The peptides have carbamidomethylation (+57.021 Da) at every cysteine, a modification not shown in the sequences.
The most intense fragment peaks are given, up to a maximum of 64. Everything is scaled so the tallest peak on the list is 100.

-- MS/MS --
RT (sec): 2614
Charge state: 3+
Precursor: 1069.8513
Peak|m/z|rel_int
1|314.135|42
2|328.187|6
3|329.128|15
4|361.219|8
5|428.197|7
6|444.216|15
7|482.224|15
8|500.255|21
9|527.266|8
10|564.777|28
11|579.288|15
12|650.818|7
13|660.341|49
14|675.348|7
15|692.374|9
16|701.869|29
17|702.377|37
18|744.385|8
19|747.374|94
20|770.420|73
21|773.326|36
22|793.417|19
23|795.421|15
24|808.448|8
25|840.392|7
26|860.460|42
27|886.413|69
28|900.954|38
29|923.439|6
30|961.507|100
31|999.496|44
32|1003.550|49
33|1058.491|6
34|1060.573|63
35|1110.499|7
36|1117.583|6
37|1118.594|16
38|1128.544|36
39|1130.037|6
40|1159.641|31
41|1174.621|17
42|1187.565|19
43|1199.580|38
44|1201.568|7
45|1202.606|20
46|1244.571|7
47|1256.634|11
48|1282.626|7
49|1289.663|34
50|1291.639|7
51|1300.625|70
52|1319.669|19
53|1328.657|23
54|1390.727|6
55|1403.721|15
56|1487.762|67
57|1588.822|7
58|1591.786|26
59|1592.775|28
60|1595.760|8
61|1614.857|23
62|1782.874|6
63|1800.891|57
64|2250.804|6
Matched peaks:
961.507 → y9
747.374 → y7
1487.762 → y14
1060.573 → y10
1800.891 → y17
660.341 → y6
860.460 → y8
314.135 → internal TPD
900.954 → y17^2
1159.641 → y11
1319.669 → y12
329.128 → internal PAC
482.224 → internal PDTPA
527.266 → internal PACVV
744.385 → y14^2
361.219 → y3
428.197 → internal PACV
1588.822 → y15
1782.874 → y17-H2O
Hits:
- [Carbamyl]-MGMEAVM[Oxidation]ALLEATPDTPACVVTLSGNQSVR - about even, 60%
- [Carbamyl]-MGM[Oxidation]EAVMALLEATPDTPACVVTLSGNQSVR - less likely, 25%
The doubt is over which residue is modified.

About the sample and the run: Organism of origin: Homo sapiens. Recorded for this sample: run type: fraction series; strain: Hep3B; material: cells; health: hepatocellular carcinoma; method: Q Exactive, data-dependent LC-MS/MS; fraction: fraction 13. The fragmentation method was HCD.